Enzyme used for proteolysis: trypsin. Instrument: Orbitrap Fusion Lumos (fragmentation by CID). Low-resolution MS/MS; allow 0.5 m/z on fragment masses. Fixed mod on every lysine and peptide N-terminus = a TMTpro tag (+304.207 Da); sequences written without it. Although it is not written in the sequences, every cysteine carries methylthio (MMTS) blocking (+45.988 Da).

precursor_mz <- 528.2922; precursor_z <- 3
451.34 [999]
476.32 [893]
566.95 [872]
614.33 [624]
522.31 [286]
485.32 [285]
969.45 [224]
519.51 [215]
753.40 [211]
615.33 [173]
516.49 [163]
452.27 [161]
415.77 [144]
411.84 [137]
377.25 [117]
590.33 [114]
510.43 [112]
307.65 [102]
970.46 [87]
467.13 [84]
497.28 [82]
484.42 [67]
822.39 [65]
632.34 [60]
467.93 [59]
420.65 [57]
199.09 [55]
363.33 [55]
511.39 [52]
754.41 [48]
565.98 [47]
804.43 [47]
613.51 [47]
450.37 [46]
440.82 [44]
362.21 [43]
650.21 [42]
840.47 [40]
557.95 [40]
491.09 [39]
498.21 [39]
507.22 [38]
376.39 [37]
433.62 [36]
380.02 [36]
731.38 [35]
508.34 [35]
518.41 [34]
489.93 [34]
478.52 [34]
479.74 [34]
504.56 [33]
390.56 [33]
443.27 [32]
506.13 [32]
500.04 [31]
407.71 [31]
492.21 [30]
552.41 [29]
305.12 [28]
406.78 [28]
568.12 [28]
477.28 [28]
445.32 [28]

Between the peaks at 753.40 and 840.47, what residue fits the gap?
The difference is 87.07, which corresponds to serine (S), residue mass 87.03.

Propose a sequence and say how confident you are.
DAVYSEYK
Assignment confidence: 99%
Lower-ranked matches: none in contention

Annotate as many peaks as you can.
{"y1": 451.34, "y2": 614.33, "y2++": 307.65, "y4++": 415.77, "y5++": 497.28, "b3": 590.33, "b4": 753.40, "b4++": 377.25, "b5": 840.47, "b6": 969.45, "b6++": 485.32, "b7++": 566.95, "b5-H2O": 822.39, "b5-H2O++": 411.84, "b6-H2O++": 476.32, "precursor-H2O+++": 522.31, "y1 M+1": 452.27, "y2 M+1": 615.33, "b4 M+1": 754.41, "b6 M+1": 970.46}